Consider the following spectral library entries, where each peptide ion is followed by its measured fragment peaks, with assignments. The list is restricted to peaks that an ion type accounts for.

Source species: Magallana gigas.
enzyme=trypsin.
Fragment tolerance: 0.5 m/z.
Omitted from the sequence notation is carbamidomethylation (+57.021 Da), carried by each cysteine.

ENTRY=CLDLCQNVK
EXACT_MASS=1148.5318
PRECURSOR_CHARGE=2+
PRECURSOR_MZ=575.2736
m/z, relative abundance, Annotation
228.18, 4, y(2)-H2O
246.13, 15, y(2) or a(2)
274.18, 7, b(2)
360.28, 3, y(3)
389.19, 14, b(3)
390.19, 3, b(3) M+1
488.29, 6, y(4)
502.25, 6, b(4)
503.20, 2, b(4) M+1
566.49, 100, precursor-H2O 2+
648.31, 20, y(5)
649.33, 7, y(5) M+1
761.39, 11, y(6)
762.46, 4, y(6) M+1
876.39, 35, y(7)
877.38, 14, y(7) M+1
1003.35, 4, b(8)
1004.37, 2, b(8) M+1
Estimated confidence: 0.99

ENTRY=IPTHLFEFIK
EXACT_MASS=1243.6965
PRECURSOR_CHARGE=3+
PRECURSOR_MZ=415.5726
m/z, relative abundance, Annotation
378.15, 8, y(9) 3+
399.06, 2, y(6) 2+
449.35, 2, b(4)
518.01, 8, y(8) 2+
557.52, 3, y(9)-H2O 2+
566.58, 100, y(9) 2+
683.46, 1, y(5)
Estimated confidence: 0.99

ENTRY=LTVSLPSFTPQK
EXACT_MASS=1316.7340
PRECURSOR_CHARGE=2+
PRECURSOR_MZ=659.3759
m/z, relative abundance, Annotation
383.30, 4, b(4)-H2O
473.27, 5, y(4)
486.34, 5, a(5)
496.31, 23, b(5)-H2O
514.33, 15, b(5)
515.50, 3, b(5) M+1
650.55, 38, precursor-H2O 2+
786.40, 3, y(7)-H2O
804.45, 100, y(7)
805.41, 23, y(7) M+1
845.57, 4, b(8)
917.47, 8, y(8)
928.51, 4, b(9)-H2O
1004.50, 9, y(9)
1103.53, 6, y(10)
Estimated confidence: 0.99

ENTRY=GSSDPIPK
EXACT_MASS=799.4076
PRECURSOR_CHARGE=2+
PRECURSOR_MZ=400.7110
m/z, relative abundance, Annotation
145.06, 6, b(2)
226.18, 5, y(2)-H2O
244.23, 16, y(2)
319.83, 22, y(6)-H2O 2+
347.18, 6, b(4)
391.75, 100, precursor-H2O 2+
454.44, 14, y(4)
455.40, 2, y(4) M+1
557.25, 18, b(6)
558.24, 3, b(6) M+1
656.40, 31, y(6)
Estimated confidence: 0.99